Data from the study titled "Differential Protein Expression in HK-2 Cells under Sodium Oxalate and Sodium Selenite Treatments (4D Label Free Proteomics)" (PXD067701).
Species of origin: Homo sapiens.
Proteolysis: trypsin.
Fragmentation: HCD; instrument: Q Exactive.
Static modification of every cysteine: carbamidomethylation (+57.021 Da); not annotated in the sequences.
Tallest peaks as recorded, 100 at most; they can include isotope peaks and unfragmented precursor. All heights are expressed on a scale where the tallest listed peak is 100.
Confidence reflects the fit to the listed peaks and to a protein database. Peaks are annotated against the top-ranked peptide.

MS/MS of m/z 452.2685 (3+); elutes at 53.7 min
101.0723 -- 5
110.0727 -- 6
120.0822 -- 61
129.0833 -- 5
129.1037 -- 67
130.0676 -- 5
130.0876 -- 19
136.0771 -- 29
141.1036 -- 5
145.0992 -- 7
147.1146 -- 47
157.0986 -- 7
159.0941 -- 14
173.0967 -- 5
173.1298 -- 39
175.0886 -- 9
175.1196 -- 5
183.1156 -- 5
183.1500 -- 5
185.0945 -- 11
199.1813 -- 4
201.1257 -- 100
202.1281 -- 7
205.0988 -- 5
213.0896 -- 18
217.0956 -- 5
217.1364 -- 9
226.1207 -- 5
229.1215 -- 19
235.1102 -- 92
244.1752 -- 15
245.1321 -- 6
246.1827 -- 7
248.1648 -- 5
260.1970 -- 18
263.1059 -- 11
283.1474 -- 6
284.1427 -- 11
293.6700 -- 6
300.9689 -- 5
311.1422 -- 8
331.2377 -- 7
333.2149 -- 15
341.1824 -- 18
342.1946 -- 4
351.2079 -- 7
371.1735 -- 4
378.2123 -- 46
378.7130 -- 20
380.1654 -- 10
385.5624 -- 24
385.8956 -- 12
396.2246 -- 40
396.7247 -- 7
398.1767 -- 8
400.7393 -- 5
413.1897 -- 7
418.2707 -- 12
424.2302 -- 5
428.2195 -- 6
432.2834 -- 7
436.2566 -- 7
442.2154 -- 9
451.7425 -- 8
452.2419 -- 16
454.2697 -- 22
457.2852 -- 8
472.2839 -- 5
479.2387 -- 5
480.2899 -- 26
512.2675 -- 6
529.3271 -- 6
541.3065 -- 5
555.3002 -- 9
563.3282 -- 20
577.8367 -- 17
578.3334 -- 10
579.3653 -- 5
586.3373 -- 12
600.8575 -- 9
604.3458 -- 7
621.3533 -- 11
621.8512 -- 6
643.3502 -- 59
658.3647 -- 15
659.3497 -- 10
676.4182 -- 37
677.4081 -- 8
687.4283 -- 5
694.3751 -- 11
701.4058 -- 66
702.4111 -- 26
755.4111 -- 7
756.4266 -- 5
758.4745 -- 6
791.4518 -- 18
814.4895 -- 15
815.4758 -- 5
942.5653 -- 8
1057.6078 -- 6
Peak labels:
ion	m/z
y1 +K	147.1146
y2 +L	260.1970
y3 +A	331.2377
y4 +S	418.2707
y5 +W	604.3458
y6 +P	701.4058
y6²⁺	351.2079
y7 +I	814.4895
y9 +DK	1057.6078
y10²⁺ +P	577.8367
y10³⁺	385.5624
y11²⁺ +S	621.3533
b2 +IS	201.1257
b5 +PDK	541.3065
y1-H2O	129.1037
y1-NH3	130.0876
y5-H2O	586.3373
y5-H2O²⁺	293.6700
b2-H2O	183.1156
a2	173.1298
int PDK	341.1824
int PWS	371.1735
int SPDK	428.2195
int PWSA	442.2154
int PDKI	454.2697
int PWSAL	555.3002
Imm-W	159.0941
b2 M+1	202.1281
y10³⁺ M+1	385.8956
y10²⁺ M+1	578.3334
y11²⁺ M+1	621.8512
y6 M+1	702.4111
Putative IDs: {"ISPDKIPWSALK": 0.99}
Mods: none
Error: +13.3 ppm
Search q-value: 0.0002
Protein's organism: Homo sapiens
Residues whose order the peaks leave open: D4-K5